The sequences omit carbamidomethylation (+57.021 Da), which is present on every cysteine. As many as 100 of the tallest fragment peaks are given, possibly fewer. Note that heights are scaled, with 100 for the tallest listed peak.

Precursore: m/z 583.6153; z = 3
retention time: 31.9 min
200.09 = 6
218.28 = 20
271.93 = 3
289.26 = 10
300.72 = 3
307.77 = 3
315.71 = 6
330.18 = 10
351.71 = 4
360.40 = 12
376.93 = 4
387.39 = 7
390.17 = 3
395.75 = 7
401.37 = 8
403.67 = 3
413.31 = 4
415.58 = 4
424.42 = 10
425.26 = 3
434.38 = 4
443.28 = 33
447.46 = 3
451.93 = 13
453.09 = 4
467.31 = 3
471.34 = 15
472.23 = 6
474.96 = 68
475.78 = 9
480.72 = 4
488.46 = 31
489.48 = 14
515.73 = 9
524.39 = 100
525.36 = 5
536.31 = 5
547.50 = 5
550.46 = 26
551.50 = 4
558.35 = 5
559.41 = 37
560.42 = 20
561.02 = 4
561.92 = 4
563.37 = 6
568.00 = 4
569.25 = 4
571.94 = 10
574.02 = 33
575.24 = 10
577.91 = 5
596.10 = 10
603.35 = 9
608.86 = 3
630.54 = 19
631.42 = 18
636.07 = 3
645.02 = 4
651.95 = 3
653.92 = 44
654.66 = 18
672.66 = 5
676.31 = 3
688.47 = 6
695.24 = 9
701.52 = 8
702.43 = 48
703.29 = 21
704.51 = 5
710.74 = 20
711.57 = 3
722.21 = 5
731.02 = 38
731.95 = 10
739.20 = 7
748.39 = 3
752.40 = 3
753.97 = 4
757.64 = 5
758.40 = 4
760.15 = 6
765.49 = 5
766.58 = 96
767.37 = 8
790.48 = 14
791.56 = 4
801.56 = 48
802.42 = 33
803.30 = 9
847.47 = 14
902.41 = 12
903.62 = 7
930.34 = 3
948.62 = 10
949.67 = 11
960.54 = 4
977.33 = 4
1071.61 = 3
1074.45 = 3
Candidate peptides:
  N(+0.98)DVICVVTGCAAQAAAK 98%
PTMs: deamidation on N1 | Precursor error: +0.4 ppm | Explained intensity: 65% | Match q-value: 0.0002
Matched peaks: 218.28 = y2+, 289.26 = y3+, 360.40 = y4+, 488.46 = y5+, 559.41 = y6+, 630.54 = y7+, 790.48 = y8+, 395.75 = y8++, 847.47 = y9+, 424.42 = y9++, 948.62 = y10+, 474.96 = y10++, 524.39 = y11++, 574.02 = y12++, 653.92 = y13++, 710.74 = y14++, 760.15 = y15++, 330.18 = b3+, 443.28 = b4+, 603.35 = b5+, 702.43 = b6+, 801.56 = b7+, 902.41 = b8+, 451.93 = b8++, 596.10 = b11++, 731.02 = b14++, 766.58 = b15++, 701.52 = y14-H2O++, 471.34 = y5-NH3+ or b9-H2O++, 703.29 = b6+ iso1, 791.56 = y8+ iso1

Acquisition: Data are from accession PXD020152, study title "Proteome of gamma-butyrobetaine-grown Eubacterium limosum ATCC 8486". Biological source: Eubacterium limosum. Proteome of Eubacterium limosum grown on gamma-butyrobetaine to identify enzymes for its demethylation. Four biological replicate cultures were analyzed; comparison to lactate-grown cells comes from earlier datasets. Experimental condition: strain: ATCC 8486; genome: CP019962.1; material: cells; treatment: gamma-butyrobetaine as growth substrate; dose: 50 mM; medium: defined anaerobic low salt medium. Enzyme used for proteolysis: trypsin. Instrument of acquisition: Orbitrap Fusion. Low-resolution MS/MS; allow 0.5 m/z on fragment masses.